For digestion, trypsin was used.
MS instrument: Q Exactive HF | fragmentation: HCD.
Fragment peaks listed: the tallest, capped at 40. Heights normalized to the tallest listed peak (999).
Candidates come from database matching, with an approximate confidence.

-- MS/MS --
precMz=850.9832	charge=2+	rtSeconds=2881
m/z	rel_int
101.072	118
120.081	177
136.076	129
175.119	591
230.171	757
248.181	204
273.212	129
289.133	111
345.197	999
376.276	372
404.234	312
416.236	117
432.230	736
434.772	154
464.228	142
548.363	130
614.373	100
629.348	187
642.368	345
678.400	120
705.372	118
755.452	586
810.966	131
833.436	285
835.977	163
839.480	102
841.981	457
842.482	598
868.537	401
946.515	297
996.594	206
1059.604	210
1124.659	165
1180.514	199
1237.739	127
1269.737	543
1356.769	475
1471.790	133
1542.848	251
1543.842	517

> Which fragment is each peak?
ion	m/z
y1 +R	175.119
y4 +SAM	464.228
y6 +QI	705.372
y7 +Q	833.436
y8 +L	946.515
y9 +L	1059.604
y11 +PL	1269.737
y12 +S	1356.769
b1 +[TMT6plex]-D	345.197
b2 +S	432.230
b4 +PL	642.368
b5 +L	755.452
b6 +L	868.537
b7 +Q	996.594
b8 +Q	1124.659
b9 +I	1237.739
y2-NH3	289.133
a2	404.234
a4	614.373
parent-H2O^2+	841.981
immonium Q	101.072
intact tag	230.171
parent-H2O^2+ iso1	842.482

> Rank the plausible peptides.
1. [TMT6plex]-DSPLLLQQISAMR - confident

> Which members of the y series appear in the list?
y1, y4, y6, y7, y8, y9, y11 and y12.

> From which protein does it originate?
Dynactin subunit 1 (Dctn1, P28023), residues 1088 to 1100; it is shared, with other genes numbering 1.

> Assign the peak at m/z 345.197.
m/z 345.197 is due to b1, that is, the first residue (D), charge 1+.

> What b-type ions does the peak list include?
b1, b2, b4, b5, b6, b7, b8 and b9.